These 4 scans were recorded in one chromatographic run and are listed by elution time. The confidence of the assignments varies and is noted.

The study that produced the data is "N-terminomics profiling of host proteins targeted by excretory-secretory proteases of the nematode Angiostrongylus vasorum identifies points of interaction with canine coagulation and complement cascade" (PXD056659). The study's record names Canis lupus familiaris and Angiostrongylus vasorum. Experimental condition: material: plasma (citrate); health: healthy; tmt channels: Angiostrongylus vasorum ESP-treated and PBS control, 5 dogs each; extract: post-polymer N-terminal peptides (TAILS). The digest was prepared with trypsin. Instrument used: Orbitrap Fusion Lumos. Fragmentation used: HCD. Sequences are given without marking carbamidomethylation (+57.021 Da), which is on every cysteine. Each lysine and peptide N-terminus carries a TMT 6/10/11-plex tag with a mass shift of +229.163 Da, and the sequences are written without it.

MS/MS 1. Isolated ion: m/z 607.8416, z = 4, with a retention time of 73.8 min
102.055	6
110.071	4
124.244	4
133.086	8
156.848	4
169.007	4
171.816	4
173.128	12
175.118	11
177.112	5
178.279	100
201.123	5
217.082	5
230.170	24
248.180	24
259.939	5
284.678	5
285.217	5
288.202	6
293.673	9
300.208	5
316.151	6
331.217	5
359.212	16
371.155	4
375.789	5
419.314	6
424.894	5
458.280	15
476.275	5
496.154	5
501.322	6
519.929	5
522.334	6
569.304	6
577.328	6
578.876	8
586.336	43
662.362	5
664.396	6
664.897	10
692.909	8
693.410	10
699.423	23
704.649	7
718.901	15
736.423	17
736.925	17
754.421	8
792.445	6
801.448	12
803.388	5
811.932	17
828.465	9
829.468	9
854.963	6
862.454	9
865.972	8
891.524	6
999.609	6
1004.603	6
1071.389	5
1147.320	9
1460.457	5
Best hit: EVQQ[Deamidated]VESGGELVKPGGSLR
Est. probability: 45%
Alternatives: none close
Identified fragments:
b3 586.336
tag ion 230.170
b1 359.212
b2 458.280
y1 175.118
immonium E 102.055
y2 288.202
a1 331.217

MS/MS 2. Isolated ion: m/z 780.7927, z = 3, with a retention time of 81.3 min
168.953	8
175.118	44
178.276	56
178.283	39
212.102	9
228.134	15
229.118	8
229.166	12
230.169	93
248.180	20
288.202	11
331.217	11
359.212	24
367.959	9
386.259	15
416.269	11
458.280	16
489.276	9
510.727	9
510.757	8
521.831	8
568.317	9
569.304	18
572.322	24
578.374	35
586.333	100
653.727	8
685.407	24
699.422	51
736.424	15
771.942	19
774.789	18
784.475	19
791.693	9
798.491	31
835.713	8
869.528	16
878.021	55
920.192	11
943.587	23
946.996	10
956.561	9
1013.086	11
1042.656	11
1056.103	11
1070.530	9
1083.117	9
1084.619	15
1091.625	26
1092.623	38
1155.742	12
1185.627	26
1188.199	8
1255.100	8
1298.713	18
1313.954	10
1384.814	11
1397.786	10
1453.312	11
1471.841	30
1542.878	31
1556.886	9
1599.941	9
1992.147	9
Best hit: EVQLVASGGDLVKPGGSLR
Est. probability: 75%
Alternatives: none close
Identified fragments:
b3 586.333
tag ion 230.169
b13^2+ 878.021
b4 699.422
y1 175.118
y9^2+ 578.374
y14 1542.878
b5 798.491
y13 1471.841
b10 1185.627
b1 359.212
y7 943.587
y14^2+ 771.942
precursor-H2O^3+ 774.789
b11 1298.713
b2 458.280
b6 869.528
y13^2+ 736.424
internal-VQ 228.134
y9 1155.742
a1 331.217
y8 1042.656
y12 1384.814
y2 288.202
b12 1397.786
internal-PGG 212.102
b7 956.561
y5 489.276
y6-H2O 568.317
internal-DL 229.118
y8^2+ 521.831

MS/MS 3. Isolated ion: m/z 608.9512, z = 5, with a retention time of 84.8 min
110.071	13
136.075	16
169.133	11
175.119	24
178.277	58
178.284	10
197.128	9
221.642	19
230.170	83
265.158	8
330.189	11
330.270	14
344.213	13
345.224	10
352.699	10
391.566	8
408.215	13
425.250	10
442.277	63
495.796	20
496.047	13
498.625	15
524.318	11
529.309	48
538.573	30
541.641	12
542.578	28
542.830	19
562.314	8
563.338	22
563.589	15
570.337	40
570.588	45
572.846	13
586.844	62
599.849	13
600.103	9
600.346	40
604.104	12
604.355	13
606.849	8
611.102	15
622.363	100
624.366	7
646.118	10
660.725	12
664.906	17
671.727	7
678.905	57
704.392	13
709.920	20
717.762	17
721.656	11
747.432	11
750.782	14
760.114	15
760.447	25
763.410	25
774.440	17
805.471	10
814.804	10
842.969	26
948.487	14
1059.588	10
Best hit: NVNFQ[Ammonia-loss]KAIHEKLGQYASPVAR
Est. probability: 75%
Alternatives: none close
Identified fragments:
b7^2+ 622.363
tag ion 230.170
y4 442.277
b6^2+ 586.844
b8^2+ 678.905
y5 529.309
y6 600.346
y13^2+ 842.969
y7 763.410
b14^3+ 13C 760.447
y1 175.119
y11^2+ 709.920
y4^2+ 221.642
y12^2+ 774.440
immonium Y 136.075
b9^3+ 498.625
b14^3+ 760.114
y9 948.487
immonium H 110.071
b1 344.213
b4 704.392
b10^3+ 541.641
b11^3+ 660.725
internal-PV-CO 169.133
b9^2+ 747.432
y3 345.224
y4-NH3 425.250
internal-PV 197.128
y13^3+ 562.314
y5^2+ 265.158
internal-HEK 624.366

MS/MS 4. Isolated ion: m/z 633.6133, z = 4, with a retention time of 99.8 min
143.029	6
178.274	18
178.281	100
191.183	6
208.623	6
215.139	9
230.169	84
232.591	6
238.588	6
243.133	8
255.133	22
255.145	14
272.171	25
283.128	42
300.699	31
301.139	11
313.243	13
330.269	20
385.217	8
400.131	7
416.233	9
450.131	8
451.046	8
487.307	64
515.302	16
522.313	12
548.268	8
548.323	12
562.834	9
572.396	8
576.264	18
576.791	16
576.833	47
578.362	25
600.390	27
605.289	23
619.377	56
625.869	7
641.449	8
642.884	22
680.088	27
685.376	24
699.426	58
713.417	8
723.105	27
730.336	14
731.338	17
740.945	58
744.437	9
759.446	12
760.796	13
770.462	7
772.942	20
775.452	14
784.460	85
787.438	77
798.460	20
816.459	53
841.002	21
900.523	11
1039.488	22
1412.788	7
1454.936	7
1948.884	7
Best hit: TVVAMRRLTLSPAN[Deamidated]HFMK
Est. probability: 25%
Alternatives: none close
Identified fragments:
tag ion 230.169
b4 600.390
b7^2+ 522.313
a4 572.396
b5-H2O 713.417